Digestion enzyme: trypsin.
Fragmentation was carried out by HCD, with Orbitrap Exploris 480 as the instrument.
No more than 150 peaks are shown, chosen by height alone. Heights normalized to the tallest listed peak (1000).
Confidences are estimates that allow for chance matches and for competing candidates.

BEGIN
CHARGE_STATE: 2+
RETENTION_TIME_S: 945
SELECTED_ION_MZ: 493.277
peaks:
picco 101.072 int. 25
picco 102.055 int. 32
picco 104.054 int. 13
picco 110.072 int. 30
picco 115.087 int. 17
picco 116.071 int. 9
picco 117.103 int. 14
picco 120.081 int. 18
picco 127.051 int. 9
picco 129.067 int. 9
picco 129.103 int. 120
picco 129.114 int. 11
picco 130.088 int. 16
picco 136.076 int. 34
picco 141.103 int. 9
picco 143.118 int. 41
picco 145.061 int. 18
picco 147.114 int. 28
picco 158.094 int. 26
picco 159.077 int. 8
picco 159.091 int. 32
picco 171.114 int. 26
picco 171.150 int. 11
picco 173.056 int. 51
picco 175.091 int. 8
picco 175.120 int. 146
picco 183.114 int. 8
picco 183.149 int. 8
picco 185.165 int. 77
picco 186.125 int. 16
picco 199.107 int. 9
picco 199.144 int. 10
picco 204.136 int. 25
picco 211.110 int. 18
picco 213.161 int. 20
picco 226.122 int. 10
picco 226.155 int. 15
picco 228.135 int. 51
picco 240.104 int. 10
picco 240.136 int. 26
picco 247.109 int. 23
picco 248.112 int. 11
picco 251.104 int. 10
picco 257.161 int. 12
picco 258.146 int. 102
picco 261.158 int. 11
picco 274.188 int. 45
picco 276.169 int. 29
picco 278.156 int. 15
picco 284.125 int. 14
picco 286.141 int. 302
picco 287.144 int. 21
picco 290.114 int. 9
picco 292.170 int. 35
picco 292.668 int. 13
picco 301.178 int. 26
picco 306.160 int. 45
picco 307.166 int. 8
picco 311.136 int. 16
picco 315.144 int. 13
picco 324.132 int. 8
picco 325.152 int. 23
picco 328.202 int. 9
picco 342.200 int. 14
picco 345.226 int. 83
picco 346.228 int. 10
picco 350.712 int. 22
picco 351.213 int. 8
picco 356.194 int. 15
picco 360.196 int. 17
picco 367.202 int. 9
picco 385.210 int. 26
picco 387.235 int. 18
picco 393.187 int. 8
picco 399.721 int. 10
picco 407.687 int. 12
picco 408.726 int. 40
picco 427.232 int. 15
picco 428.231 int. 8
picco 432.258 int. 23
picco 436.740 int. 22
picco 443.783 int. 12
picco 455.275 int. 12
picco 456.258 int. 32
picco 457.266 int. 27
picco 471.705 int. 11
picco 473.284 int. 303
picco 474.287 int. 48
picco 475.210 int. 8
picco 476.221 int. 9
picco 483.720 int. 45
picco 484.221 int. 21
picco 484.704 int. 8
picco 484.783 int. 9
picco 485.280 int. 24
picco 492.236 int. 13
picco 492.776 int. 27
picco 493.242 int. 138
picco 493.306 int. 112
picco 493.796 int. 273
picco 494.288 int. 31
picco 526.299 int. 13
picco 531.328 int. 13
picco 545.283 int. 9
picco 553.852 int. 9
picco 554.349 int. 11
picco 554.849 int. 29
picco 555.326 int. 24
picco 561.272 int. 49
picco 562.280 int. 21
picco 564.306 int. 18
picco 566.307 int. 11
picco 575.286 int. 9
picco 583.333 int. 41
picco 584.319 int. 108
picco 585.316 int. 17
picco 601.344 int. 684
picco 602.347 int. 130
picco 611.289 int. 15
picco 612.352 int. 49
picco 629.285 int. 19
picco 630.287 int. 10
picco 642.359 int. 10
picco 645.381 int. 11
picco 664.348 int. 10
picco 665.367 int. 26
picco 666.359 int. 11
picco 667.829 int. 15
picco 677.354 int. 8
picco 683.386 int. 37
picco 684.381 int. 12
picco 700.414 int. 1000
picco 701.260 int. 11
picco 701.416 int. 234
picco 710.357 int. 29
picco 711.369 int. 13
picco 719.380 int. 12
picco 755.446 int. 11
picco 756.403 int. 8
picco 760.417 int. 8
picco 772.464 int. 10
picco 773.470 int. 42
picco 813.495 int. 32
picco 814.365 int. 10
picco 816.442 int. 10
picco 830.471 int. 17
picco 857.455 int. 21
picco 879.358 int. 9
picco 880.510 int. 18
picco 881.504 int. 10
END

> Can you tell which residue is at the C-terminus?
Arginine, R.

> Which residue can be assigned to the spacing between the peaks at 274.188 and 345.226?
The gap equals 71.038 and corresponds to alanine (A), which has a residue mass of 71.037.

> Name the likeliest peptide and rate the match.
DGIVQQAVR 0.99

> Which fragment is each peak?
imm. Q = 101.072 | imm. R = 129.114 | int(GI-CO) = 143.118 | a2 = 145.061 | y1-NH3 = 158.094 | int(GI) = 171.114 | b2 = 173.056 | y1 = 175.120 | int(IV-CO) = 185.165 | int(IV) = 213.161 | int(VQ) = 228.135 | y2-NH3 = 257.161 | a3 = 258.146 | y2 = 274.188 | b3 = 286.141 | b3 M+1 = 287.144 | y5²⁺ = 301.178 | y3-NH3 = 328.202 | y6-NH3²⁺ = 342.200 | y3 = 345.226 | y3 M+1 = 346.228 | y6²⁺ = 350.712 | y6²⁺ M+1 = 351.213 | int(VQQ) = 356.194 | b4-H2O = 367.202 | b4 = 385.210 | int(VQQA) = 427.232 | int(VQQA) M+1 = 428.231 | y4-H2O = 455.275 | y4-NH3 = 456.258 | y4 = 473.284 | y4 M+1 = 474.287 | y5-NH3 = 584.319 | y5 = 601.344 | y5 M+1 = 602.347 | y6-NH3 = 683.386 | y6 = 700.414 | y6 M+1 = 701.416 | y7 = 813.495